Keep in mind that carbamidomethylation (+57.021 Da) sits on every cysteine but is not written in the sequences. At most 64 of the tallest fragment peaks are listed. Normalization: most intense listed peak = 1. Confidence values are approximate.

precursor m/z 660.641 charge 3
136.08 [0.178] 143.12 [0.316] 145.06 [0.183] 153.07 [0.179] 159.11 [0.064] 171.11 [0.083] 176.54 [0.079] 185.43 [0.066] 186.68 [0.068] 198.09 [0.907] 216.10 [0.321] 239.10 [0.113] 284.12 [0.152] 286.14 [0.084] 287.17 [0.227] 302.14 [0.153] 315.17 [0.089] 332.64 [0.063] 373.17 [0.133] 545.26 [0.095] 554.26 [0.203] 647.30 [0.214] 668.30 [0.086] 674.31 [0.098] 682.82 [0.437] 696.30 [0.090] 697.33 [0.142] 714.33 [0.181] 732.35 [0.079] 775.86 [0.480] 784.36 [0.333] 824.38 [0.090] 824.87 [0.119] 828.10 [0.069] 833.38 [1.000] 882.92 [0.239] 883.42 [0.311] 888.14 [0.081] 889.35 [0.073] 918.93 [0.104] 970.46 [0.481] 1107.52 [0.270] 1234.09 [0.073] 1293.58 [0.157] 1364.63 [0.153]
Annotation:
239.10 y2 +YG
697.33 y7
784.36 y8 +S
883.42 y9 +V
970.46 y10 +S
1107.52 y11 +H
554.26 y11++
1293.58 y13 +GE
647.30 y13++
1364.63 y14 +A
682.82 y14++
732.35 y15++ +V
775.86 y16++ +S
833.38 y17++ +D
882.92 y18++ +V
145.06 b2 +GS
216.10 b3 +A
315.17 b4 +V
545.26 y11-H2O++
824.38 y17-H2O++
824.87 y17-NH3++
198.09 b3-H2O
287.17 a4
143.12 internal-AV-CO
171.11 internal-AV
284.12 internal-VDS-H2O
286.14 internal-AVD
302.14 internal-VDS
373.17 internal-SAVD
136.08 immonium Y
Ranking:
1. GSAVDSVAGEHSVSGRSSAYG 99%
Modified residues: none | Matched intensity: 85% | Bonds covered: 13 of 20 | Measured neutral mass: 1978.901 Da | Residues the ladder does not order: G1-S2, G9-E10, G15-A19, Y20-G21

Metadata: The proteins had been digested by Asp-N. Recorded with HCD fragmentation (instrument: Orbitrap Exploris 480).